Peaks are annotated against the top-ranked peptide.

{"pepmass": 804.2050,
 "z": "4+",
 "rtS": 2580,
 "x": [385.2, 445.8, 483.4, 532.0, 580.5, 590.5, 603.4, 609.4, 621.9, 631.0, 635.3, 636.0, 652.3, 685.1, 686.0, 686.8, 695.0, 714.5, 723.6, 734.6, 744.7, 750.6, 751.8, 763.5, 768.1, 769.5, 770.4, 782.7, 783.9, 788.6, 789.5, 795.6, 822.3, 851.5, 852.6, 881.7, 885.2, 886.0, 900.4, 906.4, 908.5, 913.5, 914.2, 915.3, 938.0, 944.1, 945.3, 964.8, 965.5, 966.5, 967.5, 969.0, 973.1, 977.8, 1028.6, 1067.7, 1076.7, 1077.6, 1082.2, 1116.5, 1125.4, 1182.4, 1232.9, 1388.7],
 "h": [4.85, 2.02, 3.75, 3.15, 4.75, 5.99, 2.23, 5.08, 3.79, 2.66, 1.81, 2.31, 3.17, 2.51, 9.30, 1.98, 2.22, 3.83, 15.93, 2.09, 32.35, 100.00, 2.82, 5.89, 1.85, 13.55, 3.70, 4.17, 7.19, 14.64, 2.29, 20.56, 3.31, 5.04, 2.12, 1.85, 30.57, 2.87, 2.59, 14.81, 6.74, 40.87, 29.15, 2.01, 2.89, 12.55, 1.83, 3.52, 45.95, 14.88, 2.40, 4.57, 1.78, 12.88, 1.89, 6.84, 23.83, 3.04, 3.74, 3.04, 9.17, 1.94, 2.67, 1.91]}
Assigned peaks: y3 +PIR at 385.2, y11++ at 734.6, y14++ +PGM[+15.9949] at 885.2, y15++ +G at 913.5, y16++ +Q at 977.8, y17+++ +T at 686.0, y18++ +P at 1076.7, y19++ +P at 1125.4, y20+++ +G at 769.5, y21+++ +G at 788.6, y22++ +T at 1232.9, b3 +[+229.1629]-IM[+15.9949]L at 603.4, b5 +FT at 851.5, b6 +G at 908.5, b7 +G at 965.5, b11 at 1388.7, b12++ +G at 723.6, y19-H2O+++ at 744.7, y19+++ or b4 at 750.6, b5 iso1 at 852.6, b7 iso1 at 966.5
Possible sequences:
* [+229.1629]-IM[+15.9949]LFTGGPPTQGPGM[+15.9949]VVGDELK[+229.1629]IPIR (prob. 0.99)
Modifications: a TMT 6/10/11-plex tag on the N-terminus, oxidation on M2, oxidation on M15 and a TMT 6/10/11-plex tag on K22
Molecular formula: C139[13C]8H243N33[15N]2O40S2
Calculated mass: 3212.7707 Da
Explained intensity: 66%
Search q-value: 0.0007
Protein: Protein transport protein Sec23B (SEC23B, Q15437)
Observed mass: 3212.791 Da

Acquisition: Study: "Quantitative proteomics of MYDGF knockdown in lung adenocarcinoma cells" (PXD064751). Organism(s): Homo sapiens. The digestion used trypsin. Fragmentation by CID; spectra measured on Orbitrap Fusion Lumos. Fragments were measured at unit resolution, so match them within 0.5 m/z.